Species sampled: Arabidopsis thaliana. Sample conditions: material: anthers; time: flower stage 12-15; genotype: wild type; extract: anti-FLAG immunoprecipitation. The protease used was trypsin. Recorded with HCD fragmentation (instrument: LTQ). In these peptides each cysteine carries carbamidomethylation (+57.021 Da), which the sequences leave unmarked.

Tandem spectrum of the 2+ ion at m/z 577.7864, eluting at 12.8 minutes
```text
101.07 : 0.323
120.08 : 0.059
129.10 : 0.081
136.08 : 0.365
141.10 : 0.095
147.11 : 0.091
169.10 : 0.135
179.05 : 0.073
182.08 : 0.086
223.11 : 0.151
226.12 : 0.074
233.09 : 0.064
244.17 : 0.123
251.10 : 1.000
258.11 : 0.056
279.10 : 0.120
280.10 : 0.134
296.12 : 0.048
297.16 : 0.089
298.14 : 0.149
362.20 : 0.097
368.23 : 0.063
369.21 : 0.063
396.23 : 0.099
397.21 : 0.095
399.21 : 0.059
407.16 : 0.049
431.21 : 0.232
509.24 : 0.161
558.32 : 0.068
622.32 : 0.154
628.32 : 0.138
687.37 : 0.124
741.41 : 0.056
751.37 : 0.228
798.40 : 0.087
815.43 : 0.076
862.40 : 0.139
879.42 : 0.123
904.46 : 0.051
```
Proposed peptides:
1) SYYLGTHTGR, 90%
Precursor mass error: +5.7 ppm
Share of listed intensity explained: 38%
Backbone bonds with an ion: 3 of 9
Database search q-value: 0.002
Order not fixed by the main ion series: S1-Y2, G5-R10
Fragment annotation: y6 (628.32); y7 (741.41); y8 (904.46); b2 (251.10); y7-H2O++ (362.20); b2-H2O (233.09); b4-H2O (509.24); a2 (223.11); immonium Y (136.08)